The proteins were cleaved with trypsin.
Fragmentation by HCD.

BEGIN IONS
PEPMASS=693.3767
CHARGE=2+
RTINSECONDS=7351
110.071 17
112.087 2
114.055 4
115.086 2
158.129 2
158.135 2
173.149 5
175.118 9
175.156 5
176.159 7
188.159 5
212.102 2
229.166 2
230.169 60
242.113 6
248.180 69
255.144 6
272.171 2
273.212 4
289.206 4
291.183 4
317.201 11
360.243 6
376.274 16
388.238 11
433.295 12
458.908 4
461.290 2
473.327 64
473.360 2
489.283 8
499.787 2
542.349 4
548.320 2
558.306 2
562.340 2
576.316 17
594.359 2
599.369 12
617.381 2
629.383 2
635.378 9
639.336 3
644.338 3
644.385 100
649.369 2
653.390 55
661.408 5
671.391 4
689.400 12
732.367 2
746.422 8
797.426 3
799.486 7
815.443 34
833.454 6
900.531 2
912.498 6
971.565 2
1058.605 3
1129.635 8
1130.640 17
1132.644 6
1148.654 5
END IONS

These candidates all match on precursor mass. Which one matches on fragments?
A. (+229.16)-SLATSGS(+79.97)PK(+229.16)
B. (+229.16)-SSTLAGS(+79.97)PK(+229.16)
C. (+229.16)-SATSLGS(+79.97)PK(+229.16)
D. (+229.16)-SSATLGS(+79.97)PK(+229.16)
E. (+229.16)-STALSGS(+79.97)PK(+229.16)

C, i.e. (+229.16)-SATSLGS(+79.97)PK(+229.16).

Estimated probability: 99%
Fragment matches:
ion	m/z
precursor-H3PO4(2+)	644.39
y2	473.33
cleaved tag	230.17
b7-H3PO4	815.44
b4	576.32
y1	376.27
y4-H3PO4	599.37
b5	689.40
b2	388.24
b1	317.20
b6	746.42
b3	489.28
y6-H3PO4	799.49
b8-H3PO4	912.50
a2	360.24
a5	661.41
b5-H2O	671.39
y3-H3PO4	542.35
a1	289.21
y7-H3PO4	900.53
y8-H3PO4	971.57
b4-H2O	558.31
a4	548.32
a3	461.29